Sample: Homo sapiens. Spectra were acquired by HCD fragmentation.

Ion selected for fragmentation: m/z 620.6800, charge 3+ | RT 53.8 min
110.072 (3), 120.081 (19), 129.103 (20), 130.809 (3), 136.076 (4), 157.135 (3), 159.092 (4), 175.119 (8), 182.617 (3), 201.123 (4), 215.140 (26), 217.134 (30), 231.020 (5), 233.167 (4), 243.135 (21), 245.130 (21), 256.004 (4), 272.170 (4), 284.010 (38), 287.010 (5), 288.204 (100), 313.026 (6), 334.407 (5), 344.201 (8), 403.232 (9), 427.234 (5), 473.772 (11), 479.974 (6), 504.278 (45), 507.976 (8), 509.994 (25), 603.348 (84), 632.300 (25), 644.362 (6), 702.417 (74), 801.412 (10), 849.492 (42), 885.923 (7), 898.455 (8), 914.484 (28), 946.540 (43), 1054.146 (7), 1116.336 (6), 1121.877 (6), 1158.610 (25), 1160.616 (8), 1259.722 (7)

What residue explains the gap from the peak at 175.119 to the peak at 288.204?
Taking the difference yields 113.085, in agreement with leucine or isoleucine (L/I), residue mass 113.084.

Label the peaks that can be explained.
288.204  y2+
603.348  y5+
702.417  y6+
504.278  y4+
946.540  y8+
849.492  y7+
217.134  internal PF-CO
914.484  b8+
215.140  a2+
1158.610  b10+
245.130  internal PF
243.135  b2+
120.081  imm. F
473.772  y8++
403.232  y3+
344.201  internal PFV
175.119  y1+
201.123  internal IS

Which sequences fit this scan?
LEDDKISLPFVVTDLR, high, 99%

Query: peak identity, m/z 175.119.
That peak, m/z 175.119, is y1+: the last residue (R), charge 1+.

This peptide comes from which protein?
DDB1- and CUL4-associated factor 15 (DCAF15, Q66K64), residues 408 to 423.

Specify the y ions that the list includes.
y1, y2, y3, y4, y5, y6, y7 and y8.